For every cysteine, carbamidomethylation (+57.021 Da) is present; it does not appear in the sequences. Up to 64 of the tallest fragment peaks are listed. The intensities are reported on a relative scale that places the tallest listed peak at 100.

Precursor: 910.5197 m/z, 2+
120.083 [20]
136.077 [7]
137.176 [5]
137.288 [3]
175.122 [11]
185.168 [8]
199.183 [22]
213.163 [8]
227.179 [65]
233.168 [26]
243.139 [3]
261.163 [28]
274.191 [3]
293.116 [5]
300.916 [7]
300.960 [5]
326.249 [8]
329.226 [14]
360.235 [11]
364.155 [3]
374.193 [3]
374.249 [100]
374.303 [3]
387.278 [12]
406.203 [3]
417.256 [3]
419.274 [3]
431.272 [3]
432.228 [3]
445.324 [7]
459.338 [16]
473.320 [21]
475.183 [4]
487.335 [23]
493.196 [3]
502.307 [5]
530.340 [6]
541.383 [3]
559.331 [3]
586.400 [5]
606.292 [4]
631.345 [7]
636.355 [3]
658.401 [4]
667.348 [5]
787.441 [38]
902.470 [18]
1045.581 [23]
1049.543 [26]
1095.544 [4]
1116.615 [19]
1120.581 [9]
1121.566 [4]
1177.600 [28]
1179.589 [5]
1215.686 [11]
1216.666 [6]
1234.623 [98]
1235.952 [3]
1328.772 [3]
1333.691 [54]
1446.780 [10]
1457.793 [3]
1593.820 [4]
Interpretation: ILFIVGGAFDGVEDIVR
Est. probability: 99%
Modifications: none; Elemental formula: C85H134N20O24; Calculated monoisotopic mass: 1818.9880 Da; Precursor mass error: +20.2 ppm; Matched intensity: 77%; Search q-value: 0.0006; Source protein: ATP-dependent Clp protease ATP-binding subunit ClpX (clpX, A0A1D2K6L5); Species: Brochothrix thermosphacta; Precursor neutral mass: 1819.025 Da; Order not shown by the fragments: G11-V12
Identified fragments: y1 +R at 175.122, y2 +V at 274.191, y3 +I at 387.278, y4 +D at 502.307, y5 +E at 631.345, y7 +GV at 787.441, y8 +D at 902.470, y9 +F at 1049.543, y10 +A at 1120.581, y11 +G at 1177.600, y12 +G at 1234.623, y13 +V at 1333.691, y13++ at 667.348, y14 +I at 1446.780, b2 +IL at 227.179, b3 +F at 374.249, b4 +I at 487.335, b5 +V at 586.400, a2 at 199.183, a4 at 459.338, IV-CO internal at 185.168, IV internal at 213.163, LF-CO internal at 233.168, LF internal at 261.163, FIV internal at 360.235, FIVG internal at 417.256, LFIV internal at 473.320, imm. F at 120.083

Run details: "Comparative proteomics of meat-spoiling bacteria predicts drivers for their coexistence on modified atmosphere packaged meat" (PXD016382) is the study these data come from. Sample conditions: material: bacterial cells; medium: meat simulation medium; time: exponential growth phase. Enzymatic digestion was performed using trypsin. Spectra were recorded on Q Exactive HF-X using HCD fragmentation.